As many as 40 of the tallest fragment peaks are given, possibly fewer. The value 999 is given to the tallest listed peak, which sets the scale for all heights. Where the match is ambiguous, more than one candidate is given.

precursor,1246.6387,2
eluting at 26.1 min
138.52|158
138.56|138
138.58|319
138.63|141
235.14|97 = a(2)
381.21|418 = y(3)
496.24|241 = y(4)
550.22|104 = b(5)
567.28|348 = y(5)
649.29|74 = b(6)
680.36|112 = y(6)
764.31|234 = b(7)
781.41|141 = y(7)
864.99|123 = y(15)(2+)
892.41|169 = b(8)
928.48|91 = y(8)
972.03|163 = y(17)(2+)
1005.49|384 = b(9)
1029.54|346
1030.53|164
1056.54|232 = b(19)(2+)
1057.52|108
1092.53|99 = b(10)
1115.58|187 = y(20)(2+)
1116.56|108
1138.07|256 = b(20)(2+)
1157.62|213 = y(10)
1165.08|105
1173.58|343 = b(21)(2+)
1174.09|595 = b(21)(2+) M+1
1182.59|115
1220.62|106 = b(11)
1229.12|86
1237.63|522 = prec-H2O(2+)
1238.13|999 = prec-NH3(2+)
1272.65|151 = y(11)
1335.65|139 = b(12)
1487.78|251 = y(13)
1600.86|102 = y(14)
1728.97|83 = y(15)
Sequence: YVGDDVDKISKDKTFTIADYAK 99%
Chemical formula: C112H174N26O38
Monoisotopic mass: 2491.2482 Da
Precursor mass error: +5.9 ppm
Matched intensity: 80%
Protein: S-layer protein (slp, Q6M088)
Taxon: Methanococcus maripaludis

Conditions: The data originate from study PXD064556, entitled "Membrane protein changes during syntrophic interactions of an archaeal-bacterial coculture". Species in the dataset: Nitratidesulfovibrio vulgaris str. Hildenborough and Methanococcus maripaludis S2. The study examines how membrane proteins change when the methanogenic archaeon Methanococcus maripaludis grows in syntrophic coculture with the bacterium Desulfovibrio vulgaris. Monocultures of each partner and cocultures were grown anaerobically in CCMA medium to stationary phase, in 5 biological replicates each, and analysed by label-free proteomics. The protease here was trypsin. Spectra were recorded on Orbitrap Exploris 480 using HCD fragmentation.